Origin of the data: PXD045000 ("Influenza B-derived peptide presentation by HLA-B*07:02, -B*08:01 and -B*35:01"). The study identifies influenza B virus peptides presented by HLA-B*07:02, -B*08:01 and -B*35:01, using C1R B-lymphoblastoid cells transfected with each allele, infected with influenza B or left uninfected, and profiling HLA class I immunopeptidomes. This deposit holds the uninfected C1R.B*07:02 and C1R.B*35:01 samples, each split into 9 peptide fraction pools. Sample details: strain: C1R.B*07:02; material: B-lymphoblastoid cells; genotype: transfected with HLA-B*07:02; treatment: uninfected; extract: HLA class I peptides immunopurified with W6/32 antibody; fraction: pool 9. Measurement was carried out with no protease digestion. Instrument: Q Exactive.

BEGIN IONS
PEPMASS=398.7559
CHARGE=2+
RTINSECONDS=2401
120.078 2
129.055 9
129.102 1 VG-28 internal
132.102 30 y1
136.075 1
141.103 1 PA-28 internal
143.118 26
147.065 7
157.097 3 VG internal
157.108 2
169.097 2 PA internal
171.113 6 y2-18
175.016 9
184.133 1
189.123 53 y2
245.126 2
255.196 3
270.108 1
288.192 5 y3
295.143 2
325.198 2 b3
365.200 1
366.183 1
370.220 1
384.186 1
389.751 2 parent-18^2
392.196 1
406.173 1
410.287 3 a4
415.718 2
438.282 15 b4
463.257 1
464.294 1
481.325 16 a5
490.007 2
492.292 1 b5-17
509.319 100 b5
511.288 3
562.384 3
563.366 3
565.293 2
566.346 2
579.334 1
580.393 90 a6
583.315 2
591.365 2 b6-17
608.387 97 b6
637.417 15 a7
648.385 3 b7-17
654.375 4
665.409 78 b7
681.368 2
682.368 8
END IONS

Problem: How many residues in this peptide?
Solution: The peptide is 8 residues long.

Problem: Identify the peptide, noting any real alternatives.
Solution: RPALAVGL
Chance of being right: 99%